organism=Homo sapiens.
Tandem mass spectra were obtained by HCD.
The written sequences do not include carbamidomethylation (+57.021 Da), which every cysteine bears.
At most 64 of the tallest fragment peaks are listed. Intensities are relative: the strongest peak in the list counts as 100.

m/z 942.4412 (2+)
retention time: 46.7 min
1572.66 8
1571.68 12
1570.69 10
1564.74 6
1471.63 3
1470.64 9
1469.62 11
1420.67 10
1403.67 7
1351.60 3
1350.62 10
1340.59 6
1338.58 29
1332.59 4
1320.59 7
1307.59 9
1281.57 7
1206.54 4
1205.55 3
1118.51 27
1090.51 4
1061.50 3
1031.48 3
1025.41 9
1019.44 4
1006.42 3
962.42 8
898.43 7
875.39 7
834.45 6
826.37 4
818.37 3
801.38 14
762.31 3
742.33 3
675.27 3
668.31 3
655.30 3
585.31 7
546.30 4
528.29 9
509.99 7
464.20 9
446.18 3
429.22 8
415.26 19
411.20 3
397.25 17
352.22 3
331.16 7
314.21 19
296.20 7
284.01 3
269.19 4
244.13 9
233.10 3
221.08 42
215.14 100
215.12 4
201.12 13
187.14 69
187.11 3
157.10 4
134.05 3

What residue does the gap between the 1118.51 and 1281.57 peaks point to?
It works out to 163.06, which fits tyrosine (Y) (residue mass 163.06).

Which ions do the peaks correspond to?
{"134.05": "y1+", "221.08": "y2+", "464.20": "y5+", "801.38": "y8+", "1031.48": "y10+", "1118.51": "y11+", "1281.57": "y12+", "1338.58": "y13+", "1469.62": "y14+", "1570.69": "y15+", "215.14": "b2+", "314.21": "b3+", "415.26": "b4+", "546.30": "b5+", "1307.59": "b12+", "1420.67": "b13+", "1564.74": "b15+", "446.18": "y5-H2O+", "1320.59": "y13-H2O+", "826.37": "y16-H2O++", "296.20": "b3-H2O+", "397.25": "b4-H2O+", "528.29": "b5-H2O+", "585.31": "b6-H2O+", "187.14": "a2+", "157.10": "int(GV)", "187.11": "int(VS)", "201.12": "int(VT)", "233.10": "int(TM)", "244.13": "int(SGV)", "331.16": "int(SGVS)", "1571.68": "y15+ iso1"}

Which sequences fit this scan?
TLVTMGYSTEHSISGVSD
Probability: 99%

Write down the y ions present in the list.
y1, y2, y5, y8, y10, y11, y12, y13, y14 and y15.